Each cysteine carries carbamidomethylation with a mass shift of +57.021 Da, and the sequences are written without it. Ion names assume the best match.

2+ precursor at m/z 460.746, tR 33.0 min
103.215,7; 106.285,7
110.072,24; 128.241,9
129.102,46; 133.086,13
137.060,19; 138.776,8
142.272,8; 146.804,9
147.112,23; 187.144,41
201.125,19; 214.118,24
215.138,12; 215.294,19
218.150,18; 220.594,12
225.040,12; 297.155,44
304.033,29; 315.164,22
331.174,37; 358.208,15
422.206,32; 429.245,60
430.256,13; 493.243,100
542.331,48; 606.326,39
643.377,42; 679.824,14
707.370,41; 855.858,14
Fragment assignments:
147.11,y1
218.15,y2
422.21,y4
493.24,y5
606.33,y6
707.37,y7
214.12,b3
315.16,b4
129.10,y1-H2O
201.13,y2-NH3
358.21,y4-CH4SO
429.25,y5-CH4SO
542.33,y6-CH4SO
643.38,y7-CH4SO
297.16,b4-H2O
187.14,internal TI-CO
215.14,internal TI
Proposed peptide: GGVTIAGM(ox)AK
Match confidence: 99%
Formula: C38H69N11O13S; Calculated monoisotopic mass: 919.4797 Da; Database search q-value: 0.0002; Protein: Cytochrome C (HCBAA847_0510, A0AAI8MHU7); Location: 44-53; Species: Helicobacter cinaedi

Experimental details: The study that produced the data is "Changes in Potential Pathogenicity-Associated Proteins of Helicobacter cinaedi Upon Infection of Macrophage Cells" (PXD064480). Sample: Helicobacter cinaedi CCUG 18818 = ATCC BAA-847. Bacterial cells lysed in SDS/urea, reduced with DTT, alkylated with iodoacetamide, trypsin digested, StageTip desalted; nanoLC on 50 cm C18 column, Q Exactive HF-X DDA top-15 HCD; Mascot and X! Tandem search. The protein sample was treated with trypsin for digestion.